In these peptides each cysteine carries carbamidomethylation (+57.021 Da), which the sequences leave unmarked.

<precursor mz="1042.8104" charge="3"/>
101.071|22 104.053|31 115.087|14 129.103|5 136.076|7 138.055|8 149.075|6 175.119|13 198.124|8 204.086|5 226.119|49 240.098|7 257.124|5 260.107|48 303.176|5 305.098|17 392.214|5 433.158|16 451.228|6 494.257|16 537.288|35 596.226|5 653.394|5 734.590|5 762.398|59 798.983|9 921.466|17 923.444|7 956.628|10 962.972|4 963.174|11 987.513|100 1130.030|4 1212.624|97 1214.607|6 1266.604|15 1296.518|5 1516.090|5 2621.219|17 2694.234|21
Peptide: [Acetyl]-MMQYGGGTHYGAYAQQQPQPQPQPHQR
Confidence: 90%
Close rivals: nothing close
Modifications: acetylation on the N-terminus; Calculated monoisotopic mass: 3125.3985 Da; Intensity explained: 78%; Bonds covered: 11 of 26; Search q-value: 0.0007; From protein: poly(A)-specific ribonuclease (Tb06.3D8.300, Q583U3); Protein's organism: Trypanosoma brucei; Measured neutral mass: 3125.409 Da; Order not fixed by the main ion series: M1-M2, G5-T8, H9-A12, Y13-Q17, P18-Q19, P20-Q21, P22-Q23, P24-H25
Fragment assignments: 101.071 (imm(Q)); 104.053 (imm(M)); 136.076 (imm(Y)); 175.119 (y1); 198.124 (internal QP-CO); 226.119 (internal QP); 257.124 (internal QQ); 260.107 (internal MQ); 303.176 (y2); 305.098 (b2); 433.158 (b3); 451.228 (internal QPQP); 494.257 (y8++); 537.288 (y4); 596.226 (b4); 762.398 (y6); 987.513 (y8); 1130.030 (y19++); 1212.624 (y10); 1296.518 (b12); 2694.234 (y24)

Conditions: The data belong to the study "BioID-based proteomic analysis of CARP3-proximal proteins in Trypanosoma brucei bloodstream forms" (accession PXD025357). The analysed material came from Trypanosoma brucei. Sample conditions: material: cells; time: bloodstream form. Protease: trypsin. Acquired on Q Exactive. Note that fragments of known charge are reported as if singly charged.